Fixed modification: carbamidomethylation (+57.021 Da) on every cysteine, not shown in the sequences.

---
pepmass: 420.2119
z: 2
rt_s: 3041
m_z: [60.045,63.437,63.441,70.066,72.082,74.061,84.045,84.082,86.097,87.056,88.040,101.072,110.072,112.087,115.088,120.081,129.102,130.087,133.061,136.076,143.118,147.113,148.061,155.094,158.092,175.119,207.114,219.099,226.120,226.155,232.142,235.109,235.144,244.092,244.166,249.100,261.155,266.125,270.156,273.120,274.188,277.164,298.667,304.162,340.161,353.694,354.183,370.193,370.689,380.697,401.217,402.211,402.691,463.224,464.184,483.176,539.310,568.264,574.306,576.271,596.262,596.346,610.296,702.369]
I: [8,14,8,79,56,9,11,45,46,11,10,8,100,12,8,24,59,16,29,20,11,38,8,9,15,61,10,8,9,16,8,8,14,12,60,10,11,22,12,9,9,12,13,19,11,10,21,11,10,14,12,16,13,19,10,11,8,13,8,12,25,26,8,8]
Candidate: HQCGLPK, confident, 98%
Calculated monoisotopic mass: 838.4120 Da; Error: -3.2 ppm; Matched intensity: 46%; Cleavages seen: 4 of 6; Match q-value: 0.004; Observed mass: 838.409 Da; Order taken from the database: H1-Q2, C3-G4
Ions assigned: 147.113 [y1], 244.166 [y2], 574.306 [y5], 266.125 [b2], 483.176 [b4], 596.262 [b5], 129.102 [y1-H2O], 130.087 [y1-NH3], 226.155 [y2-H2O], 249.100 [b2-NH3], 568.264 [a5], 70.066 [imm(P)], 84.045 [imm(Q-NH3)], 84.082 [imm(K-NH3)], 86.097 [imm(L/I)], 101.072 [imm(Q)], 110.072 [imm(H)]

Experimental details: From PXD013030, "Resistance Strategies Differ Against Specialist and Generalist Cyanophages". Conditions of this sample: organism: Synechococcus; treatment: cyanophage infection. Proteolysis was carried out with trypsin. Fragmentation by HCD; spectra measured on Q Exactive.